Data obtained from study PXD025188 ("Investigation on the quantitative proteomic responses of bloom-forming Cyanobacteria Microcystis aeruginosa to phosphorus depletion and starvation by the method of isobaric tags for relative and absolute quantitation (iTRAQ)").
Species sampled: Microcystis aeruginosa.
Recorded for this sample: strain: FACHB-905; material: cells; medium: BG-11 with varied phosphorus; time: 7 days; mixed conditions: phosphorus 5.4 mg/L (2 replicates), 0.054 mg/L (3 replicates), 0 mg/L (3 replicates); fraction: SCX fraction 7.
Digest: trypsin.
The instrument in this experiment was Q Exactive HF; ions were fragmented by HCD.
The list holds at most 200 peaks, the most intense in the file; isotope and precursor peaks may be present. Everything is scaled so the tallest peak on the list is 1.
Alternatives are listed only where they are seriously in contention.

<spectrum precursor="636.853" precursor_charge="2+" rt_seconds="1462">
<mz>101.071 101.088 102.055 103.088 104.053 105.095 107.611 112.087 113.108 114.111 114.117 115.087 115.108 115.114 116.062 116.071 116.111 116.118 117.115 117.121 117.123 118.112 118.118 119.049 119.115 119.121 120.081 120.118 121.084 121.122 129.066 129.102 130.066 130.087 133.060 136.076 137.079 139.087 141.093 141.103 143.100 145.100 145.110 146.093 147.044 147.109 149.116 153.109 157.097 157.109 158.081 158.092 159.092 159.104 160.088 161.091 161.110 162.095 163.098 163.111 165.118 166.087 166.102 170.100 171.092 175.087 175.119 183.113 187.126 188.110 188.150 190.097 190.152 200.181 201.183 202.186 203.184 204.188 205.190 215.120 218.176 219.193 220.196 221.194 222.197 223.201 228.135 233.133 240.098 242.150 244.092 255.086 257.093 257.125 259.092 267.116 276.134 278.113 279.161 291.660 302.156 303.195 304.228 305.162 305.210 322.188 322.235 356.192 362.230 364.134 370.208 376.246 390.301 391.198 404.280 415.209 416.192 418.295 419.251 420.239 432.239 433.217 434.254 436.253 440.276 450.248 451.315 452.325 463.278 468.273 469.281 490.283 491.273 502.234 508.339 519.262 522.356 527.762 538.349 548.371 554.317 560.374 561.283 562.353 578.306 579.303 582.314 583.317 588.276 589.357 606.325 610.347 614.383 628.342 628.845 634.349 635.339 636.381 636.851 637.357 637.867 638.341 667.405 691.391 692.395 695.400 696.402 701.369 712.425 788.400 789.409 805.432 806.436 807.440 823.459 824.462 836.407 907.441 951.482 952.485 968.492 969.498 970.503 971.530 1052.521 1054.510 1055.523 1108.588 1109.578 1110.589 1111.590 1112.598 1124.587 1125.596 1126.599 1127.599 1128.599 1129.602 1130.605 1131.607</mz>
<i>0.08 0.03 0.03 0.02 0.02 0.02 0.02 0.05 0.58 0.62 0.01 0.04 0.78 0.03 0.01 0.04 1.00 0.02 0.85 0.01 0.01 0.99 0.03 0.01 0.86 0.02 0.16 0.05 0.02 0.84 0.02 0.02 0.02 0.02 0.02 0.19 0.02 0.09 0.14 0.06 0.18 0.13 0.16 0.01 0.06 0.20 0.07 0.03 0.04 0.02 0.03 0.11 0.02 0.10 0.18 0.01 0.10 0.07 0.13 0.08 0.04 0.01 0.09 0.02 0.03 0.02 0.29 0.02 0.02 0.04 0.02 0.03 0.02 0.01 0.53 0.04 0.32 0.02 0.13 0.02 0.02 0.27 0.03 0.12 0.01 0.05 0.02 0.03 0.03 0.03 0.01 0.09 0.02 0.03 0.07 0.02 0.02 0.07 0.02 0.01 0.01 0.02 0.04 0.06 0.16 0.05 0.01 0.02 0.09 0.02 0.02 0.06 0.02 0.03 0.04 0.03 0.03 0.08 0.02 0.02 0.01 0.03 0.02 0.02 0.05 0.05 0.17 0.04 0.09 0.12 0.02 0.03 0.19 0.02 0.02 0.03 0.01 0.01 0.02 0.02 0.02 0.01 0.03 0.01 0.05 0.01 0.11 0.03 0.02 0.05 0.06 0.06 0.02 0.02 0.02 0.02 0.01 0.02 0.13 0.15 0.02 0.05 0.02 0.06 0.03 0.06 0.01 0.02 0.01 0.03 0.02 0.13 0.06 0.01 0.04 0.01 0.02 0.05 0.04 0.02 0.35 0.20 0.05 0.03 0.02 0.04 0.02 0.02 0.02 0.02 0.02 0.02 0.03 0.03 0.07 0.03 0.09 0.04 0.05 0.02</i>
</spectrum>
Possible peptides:
1. [iTRAQ8plex]-YNLQQFR 99%
Modifications: an iTRAQ 8-plex tag on the N-terminus
Cleavages seen: 6 of 6
From protein: Uncharacterized protein (MAE_48310, B0JVR0)
Neutral mass: 1271.691 Da
Residues the ladder does not order: none
Ions assigned:
m/z 101.071: Imm-Q
m/z 112.087: Imm-R-17
m/z 113.108: reporter ion
m/z 114.111: reporter ion
m/z 114.117: reporter ion
m/z 115.108: reporter ion
m/z 115.114: reporter ion
m/z 116.111: reporter ion
m/z 116.118: reporter ion
m/z 117.115: reporter ion
m/z 117.121: reporter ion
m/z 118.112: reporter ion
m/z 118.118: reporter ion
m/z 119.115: reporter ion
m/z 119.121: reporter ion
m/z 120.118: reporter ion
m/z 121.122: reporter ion
m/z 136.076: Imm-Y
m/z 137.079: Imm-Y+i
m/z 157.109: y1-18
m/z 158.092: y1-17
m/z 175.119: y1
m/z 305.162: y2-17
m/z 322.188: y2
m/z 432.239: y3-18
m/z 433.217: y3-17
m/z 440.276: a1
m/z 450.248: y3
m/z 468.273: b1
m/z 554.317: a2
m/z 561.283: y4-17
m/z 578.306: y4
m/z 582.314: b2
m/z 583.317: b2+i
m/z 628.342: prec-17^2
m/z 628.845: prec-17^2+i
m/z 636.851: prec^2
m/z 637.357: prec^2+i
m/z 667.405: a3
m/z 691.391: y5
m/z 692.395: y5+i
m/z 695.400: b3
m/z 696.402: b3+i
m/z 788.400: y6-17
m/z 789.409: y6-17+i
m/z 805.432: y6
m/z 806.436: y6+i
m/z 807.440: y6+2i
m/z 823.459: b4
m/z 824.462: b4+i